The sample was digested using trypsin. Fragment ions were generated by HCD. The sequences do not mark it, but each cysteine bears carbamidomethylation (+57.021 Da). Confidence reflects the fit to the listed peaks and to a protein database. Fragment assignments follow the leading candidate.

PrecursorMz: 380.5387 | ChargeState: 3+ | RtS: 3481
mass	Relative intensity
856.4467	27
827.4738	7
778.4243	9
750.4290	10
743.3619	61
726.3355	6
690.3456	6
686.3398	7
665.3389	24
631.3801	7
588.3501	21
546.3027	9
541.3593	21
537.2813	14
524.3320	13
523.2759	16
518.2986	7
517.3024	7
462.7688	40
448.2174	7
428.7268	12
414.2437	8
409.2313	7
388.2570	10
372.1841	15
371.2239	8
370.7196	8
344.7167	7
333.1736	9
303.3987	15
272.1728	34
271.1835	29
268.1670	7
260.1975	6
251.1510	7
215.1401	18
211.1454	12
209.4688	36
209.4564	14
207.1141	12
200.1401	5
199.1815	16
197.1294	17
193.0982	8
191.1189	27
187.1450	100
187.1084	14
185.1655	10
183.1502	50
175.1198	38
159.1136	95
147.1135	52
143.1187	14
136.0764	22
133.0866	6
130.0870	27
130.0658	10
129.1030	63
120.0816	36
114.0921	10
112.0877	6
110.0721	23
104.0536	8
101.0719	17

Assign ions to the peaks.
- imm H, 110.07
- imm R-17, 112.09
- imm Y, 136.08
- a2, 159.11
- y1, 175.12
- b2, 187.11
- PLG internal, 268.17
- y2, 272.17
- y6(2+), 372.18
- y3, 409.23
- y7(2+), 428.73
- LGYN internal, 448.22
- y4, 523.28
- y5, 686.34
- y6-17, 726.34
- y6, 743.36
- y7, 856.45

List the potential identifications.
SVPLGYNHPR
Confidence: high, 99%

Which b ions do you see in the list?
b2.

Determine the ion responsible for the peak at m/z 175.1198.
You are looking at y1 at m/z 175.1198, which corresponds to the last residue (R), charge 1+.